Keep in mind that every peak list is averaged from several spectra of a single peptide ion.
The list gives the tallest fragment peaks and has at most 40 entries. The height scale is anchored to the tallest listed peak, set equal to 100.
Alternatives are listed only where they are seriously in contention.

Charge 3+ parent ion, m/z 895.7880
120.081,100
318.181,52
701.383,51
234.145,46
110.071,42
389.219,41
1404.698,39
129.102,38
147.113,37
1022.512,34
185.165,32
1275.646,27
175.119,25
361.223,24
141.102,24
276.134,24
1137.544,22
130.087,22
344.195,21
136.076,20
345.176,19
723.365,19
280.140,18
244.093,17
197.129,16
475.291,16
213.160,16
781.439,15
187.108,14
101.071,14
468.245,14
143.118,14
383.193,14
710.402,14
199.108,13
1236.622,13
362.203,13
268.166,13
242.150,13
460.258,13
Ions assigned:
101.071 Imm-Q
110.071 Imm-H
120.081 Imm-F
129.102 y1-H2O
130.087 y1-NH3
143.118 a2
147.113 y1
234.145 y2
242.150 int(LQ)
268.166 int(PAV)
276.134 int(GFA)
280.140 int(AHA)
318.181 b3
344.195 y3-H2O
345.176 y3-NH3
361.223 a4
362.203 y3
383.193 int(PAVD)
389.219 b4
468.245 int(PELQ)
475.291 y4
701.383 y6
710.402 b7
781.439 b8
Candidate: LGFAIAHALDNSAPAVDGIEPELQSK, carrying a sodium ion in place of a proton (+21.982 Da) at an undetermined site
Posterior probability: 90%
Source protein: NADH-quinone oxidoreductase subunit G (nuoG, P33602); Protein's organism: Escherichia coli

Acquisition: The sample was obtained from Escherichia coli. For these spectra the fragmentation method was HCD.